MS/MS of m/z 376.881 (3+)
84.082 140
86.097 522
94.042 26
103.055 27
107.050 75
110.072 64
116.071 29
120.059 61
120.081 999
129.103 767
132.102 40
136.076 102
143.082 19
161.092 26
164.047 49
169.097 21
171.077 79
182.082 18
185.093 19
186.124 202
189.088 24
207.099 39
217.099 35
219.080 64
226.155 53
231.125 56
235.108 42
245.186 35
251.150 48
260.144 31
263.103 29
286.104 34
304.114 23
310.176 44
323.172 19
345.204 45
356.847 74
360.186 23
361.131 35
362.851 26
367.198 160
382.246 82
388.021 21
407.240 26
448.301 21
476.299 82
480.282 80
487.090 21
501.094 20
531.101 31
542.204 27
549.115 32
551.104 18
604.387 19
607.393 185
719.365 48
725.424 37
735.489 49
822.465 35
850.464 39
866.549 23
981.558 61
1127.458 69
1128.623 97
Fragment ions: imm(F) 120.08; imm(L/I) 86.10; y5 607.39; imm(K-NH3) 84.08; precursor 1128.62; internal PKHL 476.30; y3 382.25; imm(H) 110.07; y8 981.56; y6 735.49; a2 235.11; y1 132.10; y2 245.19; b2 263.10
Sequences that fit:
* FDMKPKHLL (prob. 0.99)
Mods: none | Molecular formula: C53H85N13O12S | Matched intensity: 45% | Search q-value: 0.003 | Protein match: GTP-binding protein 4 (GTPBP4, Q9BZE4) | Position in protein: 614-622 | Organism: Homo sapiens

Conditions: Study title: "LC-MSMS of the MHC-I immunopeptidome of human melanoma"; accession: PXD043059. The sample comes from Homo sapiens. Recorded for this sample: extract: MHC class I immunoprecipitated peptides. Digestion enzyme: none used. Acquisition instrument: orbitrap.